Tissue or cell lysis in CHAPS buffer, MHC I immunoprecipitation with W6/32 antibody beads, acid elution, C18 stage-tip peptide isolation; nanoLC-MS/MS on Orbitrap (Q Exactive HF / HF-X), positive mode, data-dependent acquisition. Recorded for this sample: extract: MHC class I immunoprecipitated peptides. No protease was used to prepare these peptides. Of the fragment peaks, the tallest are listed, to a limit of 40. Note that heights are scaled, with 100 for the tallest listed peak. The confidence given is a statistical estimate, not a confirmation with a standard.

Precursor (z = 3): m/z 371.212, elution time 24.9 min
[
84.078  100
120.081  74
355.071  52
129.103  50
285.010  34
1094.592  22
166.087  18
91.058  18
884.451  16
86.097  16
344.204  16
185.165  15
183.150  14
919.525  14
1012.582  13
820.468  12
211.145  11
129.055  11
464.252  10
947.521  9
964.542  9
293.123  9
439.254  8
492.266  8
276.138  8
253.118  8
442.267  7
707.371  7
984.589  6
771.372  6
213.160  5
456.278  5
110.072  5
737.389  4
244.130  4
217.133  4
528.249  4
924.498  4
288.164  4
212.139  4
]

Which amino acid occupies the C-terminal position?
F, that is, phenylalanine.

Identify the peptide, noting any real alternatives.
KVLDKM(+15.99)KSF
Estimated probability: 99%

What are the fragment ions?
86.097 is immonium L/I; 120.081 is immonium F; 166.087 is y_1+; 211.145 is b_2-NH3+; 253.118 is y_2+; 439.254 is b_4-NH3+; 456.278 is b_4+; 464.252 is y_4-CH4SO+; 492.266 is y_8++; 528.249 is y_4+; 707.371 is y_6-CH4SO+; 771.372 is y_6+; 884.451 is y_7+; 919.525 is y_8-CH4SO+

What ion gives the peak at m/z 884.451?
At m/z 884.451: y_7+, corresponding to the last 7 residues (LDKMKSF), charge 1+.

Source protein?
Glucose-6-phosphate isomerase (GPI, P06744), residues 124 to 132.